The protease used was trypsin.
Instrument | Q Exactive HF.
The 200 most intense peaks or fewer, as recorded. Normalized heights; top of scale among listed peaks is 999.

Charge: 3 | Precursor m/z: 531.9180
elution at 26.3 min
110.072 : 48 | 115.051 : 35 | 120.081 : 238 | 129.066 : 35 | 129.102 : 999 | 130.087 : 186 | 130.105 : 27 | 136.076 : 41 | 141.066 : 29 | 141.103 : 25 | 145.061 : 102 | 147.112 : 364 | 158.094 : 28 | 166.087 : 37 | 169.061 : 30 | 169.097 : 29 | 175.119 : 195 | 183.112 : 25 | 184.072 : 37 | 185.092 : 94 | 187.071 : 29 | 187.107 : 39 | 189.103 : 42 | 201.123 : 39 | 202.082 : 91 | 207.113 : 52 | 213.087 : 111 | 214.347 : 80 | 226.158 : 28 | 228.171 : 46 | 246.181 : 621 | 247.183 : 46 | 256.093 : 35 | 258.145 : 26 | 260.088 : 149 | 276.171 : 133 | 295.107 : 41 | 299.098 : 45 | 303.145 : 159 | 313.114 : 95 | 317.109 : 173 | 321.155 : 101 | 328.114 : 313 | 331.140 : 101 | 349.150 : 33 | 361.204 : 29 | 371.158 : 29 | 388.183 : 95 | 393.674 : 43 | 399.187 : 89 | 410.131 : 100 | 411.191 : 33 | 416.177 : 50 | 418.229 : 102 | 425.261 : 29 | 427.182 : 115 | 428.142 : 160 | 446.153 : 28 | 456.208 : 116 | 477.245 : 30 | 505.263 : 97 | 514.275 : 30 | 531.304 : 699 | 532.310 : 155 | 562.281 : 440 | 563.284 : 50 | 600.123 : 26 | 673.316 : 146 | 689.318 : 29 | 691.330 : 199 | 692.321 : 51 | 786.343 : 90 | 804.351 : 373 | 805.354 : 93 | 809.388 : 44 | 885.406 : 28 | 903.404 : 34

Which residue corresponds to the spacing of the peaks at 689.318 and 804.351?
The distance between the peaks is 115.033, which fits the residue mass of aspartate (D), 115.027.

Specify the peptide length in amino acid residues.
It contains 16 residues.

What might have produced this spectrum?
GGSFKPDDVEGSGDVK (confident, 99%)

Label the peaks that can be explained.
115.05 = b2; 120.08 = immonium F; 129.10 = y1-H2O; 130.09 = y1-NH3; 130.11 = y1-H2O iso1; 145.06 = int GS; 147.11 = y1; 169.06 = int EG-H2O; 184.07 = b3-H2O; 185.09 = int PD-CO; 187.07 = int EG; 202.08 = b3; 213.09 = int PD; 228.17 = y2-H2O; 246.18 = y2; 247.18 = y2 iso1; 260.09 = int SGD; 276.17 = int FK; 317.11 = int GSGD; 321.16 = a4; 328.11 = int PDD; 331.14 = b4-H2O; 349.15 = b4; 361.20 = y3; 393.67 = b8-H2O(2+); 418.23 = y4; 427.18 = int PDDV; 456.21 = int KPDD; 477.25 = b5; 505.26 = y5; 562.28 = y6; 563.28 = y6 iso1; 673.32 = y7-H2O; 689.32 = b7; 691.33 = y7; 786.34 = b8-H2O; 804.35 = b8; 805.35 = b8 iso1; 885.41 = b9-H2O

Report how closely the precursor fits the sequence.
Calc. m/z 531.9179, error +0.2 ppm.

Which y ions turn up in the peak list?
y1, y2, y3, y4, y5, y6 and y7.

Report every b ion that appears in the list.
b2, b3, b4, b5, b7 and b8.

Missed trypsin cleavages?
Count: 0.